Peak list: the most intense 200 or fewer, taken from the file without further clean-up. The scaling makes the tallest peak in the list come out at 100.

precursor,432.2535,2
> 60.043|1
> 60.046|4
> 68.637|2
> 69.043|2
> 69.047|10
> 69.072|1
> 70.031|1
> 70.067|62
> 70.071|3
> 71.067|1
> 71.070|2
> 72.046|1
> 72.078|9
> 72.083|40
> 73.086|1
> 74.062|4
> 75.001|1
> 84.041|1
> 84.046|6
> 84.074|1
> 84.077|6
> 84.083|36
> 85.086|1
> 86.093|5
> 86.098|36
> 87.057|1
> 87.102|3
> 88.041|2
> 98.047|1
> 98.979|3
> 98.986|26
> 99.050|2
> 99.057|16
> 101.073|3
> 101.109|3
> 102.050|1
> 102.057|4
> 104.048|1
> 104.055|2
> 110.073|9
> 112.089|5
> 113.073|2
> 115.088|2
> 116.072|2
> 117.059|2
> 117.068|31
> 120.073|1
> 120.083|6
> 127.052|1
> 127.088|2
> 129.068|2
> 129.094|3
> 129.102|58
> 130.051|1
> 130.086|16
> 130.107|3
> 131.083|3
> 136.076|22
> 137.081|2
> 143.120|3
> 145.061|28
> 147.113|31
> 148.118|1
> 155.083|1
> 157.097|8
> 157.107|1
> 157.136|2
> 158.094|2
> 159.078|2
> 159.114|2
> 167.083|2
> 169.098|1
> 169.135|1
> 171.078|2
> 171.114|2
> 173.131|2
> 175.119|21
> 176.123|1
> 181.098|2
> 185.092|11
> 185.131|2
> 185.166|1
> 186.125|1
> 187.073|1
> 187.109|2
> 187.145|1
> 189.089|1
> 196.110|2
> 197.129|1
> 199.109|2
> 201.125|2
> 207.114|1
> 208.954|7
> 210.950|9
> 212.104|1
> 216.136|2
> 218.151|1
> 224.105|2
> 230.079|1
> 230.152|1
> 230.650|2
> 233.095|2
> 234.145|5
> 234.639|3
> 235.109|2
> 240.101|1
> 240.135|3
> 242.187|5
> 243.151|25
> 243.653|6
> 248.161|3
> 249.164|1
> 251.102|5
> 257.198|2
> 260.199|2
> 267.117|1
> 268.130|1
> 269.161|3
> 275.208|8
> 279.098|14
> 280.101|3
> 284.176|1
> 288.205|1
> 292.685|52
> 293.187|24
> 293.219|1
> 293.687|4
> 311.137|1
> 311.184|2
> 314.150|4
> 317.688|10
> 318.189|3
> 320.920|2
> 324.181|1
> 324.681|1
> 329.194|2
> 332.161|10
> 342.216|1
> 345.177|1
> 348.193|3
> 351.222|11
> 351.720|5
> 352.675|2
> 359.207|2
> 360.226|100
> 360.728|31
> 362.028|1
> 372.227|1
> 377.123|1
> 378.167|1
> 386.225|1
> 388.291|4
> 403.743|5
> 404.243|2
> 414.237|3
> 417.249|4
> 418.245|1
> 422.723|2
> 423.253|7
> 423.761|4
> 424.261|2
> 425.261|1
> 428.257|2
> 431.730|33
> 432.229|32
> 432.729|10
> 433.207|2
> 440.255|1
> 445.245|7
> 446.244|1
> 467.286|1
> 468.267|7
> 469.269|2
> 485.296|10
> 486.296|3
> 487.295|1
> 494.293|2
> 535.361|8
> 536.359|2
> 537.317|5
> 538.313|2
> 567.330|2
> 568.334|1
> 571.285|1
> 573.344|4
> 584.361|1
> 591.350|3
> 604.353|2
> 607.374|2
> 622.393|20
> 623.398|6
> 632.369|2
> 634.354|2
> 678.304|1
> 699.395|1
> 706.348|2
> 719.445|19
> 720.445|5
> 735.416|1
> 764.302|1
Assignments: 60.043: imm(S); 70.067: imm(P); 71.070: imm(P) M+1; 86.098: imm(L/I); 87.102: imm(L/I) M+1; 117.068: a(2); 120.083: imm(F); 127.052: b(2)-H2O; 129.102: y(1)-H2O; 130.086: y(1)-NH3; 130.107: y(1)-H2O M+1; 145.061: b(2); 147.113: y(1); 148.118: y(1) M+1; 224.105: b(3)-H2O; 257.198: y(2)-H2O; 275.208: y(2); 311.137: b(4)-H2O; 314.150: PSF-H2O internal; 332.161: PSF internal; 348.193: SFL internal; 351.222: y(6)-H2O^2; 351.720: y(6)-H2O^2 M+1; 360.226: y(6)^2; 360.728: y(6)^2 M+1; 388.291: y(3); 403.743: y(7)^2; 404.243: y(7)^2 M+1; 423.253: prec-H2O^2; 445.245: PSFL internal; 535.361: y(4); 536.359: y(4) M+1; 571.285: b(6)-H2O; 573.344: PSFLK internal; 622.393: y(5); 623.398: y(5) M+1; 719.445: y(6); 720.445: y(6) M+1
Match: GSPSFLKK (confidence 0.99)
Mods: none
Molecular formula: C40H66N10O11
Calculated mass: 862.4913 Da
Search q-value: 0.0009
Precursor neutral mass: 862.492 Da
Probably co-isolated: YDVPGRR [z=2] - 175.119: y(1); 279.098: b(2); 378.167: b(3); 485.296: y(4); 584.361: y(5); 699.395: y(6)

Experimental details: Species listed for the study: Homo sapiens and Mus musculus. The sample was digested using trypsin. Acquisition was done on Q Exactive.